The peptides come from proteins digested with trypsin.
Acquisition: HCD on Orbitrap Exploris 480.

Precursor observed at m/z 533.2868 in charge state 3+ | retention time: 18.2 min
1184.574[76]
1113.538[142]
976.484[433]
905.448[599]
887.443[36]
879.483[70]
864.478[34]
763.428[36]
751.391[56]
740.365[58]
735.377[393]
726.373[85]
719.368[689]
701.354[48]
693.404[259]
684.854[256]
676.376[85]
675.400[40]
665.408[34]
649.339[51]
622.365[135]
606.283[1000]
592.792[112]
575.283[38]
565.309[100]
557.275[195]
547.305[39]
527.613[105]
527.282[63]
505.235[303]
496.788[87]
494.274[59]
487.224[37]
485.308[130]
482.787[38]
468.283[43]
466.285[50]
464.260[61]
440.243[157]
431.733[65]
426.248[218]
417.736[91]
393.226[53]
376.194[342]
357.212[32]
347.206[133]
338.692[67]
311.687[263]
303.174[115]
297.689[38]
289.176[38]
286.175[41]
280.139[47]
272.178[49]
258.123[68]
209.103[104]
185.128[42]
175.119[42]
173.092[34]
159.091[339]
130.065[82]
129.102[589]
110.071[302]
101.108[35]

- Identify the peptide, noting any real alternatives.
  KTAIAHAWLTEGSGR, probability 0.99

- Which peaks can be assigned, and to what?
  y6: 606.283
y7: 719.368
y8: 905.448
y9: 976.484
y14++: 735.377
y4: 376.194
imm W: 159.091
y5: 505.235
imm H: 110.071
b6++: 311.687
b7: 693.404
y13++: 684.854
y10++: 557.275
b8++: 440.243
y10: 1113.538
b6: 622.365
b7++: 347.206
b5: 485.308
b6-NH3++: 303.174
y11++: 592.792
prec-NH3+++: 527.613
int AH: 209.103
b9++: 496.788
y14-H2O++: 726.373
b7-NH3: 676.376
y11: 1184.574
b8: 879.483
int AW: 258.123
b7-NH3++: 338.692
b8-NH3++: 431.733
prec-H2O+++: 527.282
int AIAH: 393.226
y12++: 649.339
y7-H2O: 701.354
int AHA: 280.139
b5-NH3: 468.283
int AI: 185.128
y1: 175.119
int TAI: 286.175
y5-H2O: 487.224
y8-H2O: 887.443
a1: 101.108
int TA: 173.092
a7: 665.408
int TAIA: 357.212

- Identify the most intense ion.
  m/z 606.283 is labelled y6, which refers to the last 6 residues (TEGSGR), charge 1+.

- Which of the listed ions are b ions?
  b5, b6, b7, b8 and b9.

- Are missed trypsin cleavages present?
  Missed cleavages: 1; C-terminal to K1.

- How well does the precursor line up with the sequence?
  The deviation from the calculated m/z of 533.2864 is +0.8 ppm.